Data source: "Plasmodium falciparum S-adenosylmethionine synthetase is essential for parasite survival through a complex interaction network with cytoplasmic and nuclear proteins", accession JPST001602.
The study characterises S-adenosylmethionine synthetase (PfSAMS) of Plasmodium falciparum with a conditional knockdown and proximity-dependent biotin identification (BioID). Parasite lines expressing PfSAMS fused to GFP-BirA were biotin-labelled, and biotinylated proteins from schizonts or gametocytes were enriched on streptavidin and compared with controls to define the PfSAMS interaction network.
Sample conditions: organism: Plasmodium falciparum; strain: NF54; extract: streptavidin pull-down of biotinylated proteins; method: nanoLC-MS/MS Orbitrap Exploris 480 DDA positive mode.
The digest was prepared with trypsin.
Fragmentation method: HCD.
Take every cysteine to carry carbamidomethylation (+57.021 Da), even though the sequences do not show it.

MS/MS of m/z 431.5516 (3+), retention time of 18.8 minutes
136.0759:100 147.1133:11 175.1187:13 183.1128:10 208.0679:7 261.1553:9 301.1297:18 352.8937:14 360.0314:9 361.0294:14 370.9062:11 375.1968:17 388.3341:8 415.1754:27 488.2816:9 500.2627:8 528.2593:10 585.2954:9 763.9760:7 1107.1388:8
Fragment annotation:
y1	147.1133
y2	261.1553
y3	375.1968
y4	488.2816
b2	301.1297
b3	415.1754
b4	528.2593
y5-NH3	585.2954
a4	500.2627
Y immonium	136.0759
Leading candidate: YHNIYNINNK
Confidence: 0.99
Other candidates: none in contention
Mass error: +1.6 ppm | Intensity explained: 68% | Neutral mass: 1291.633 Da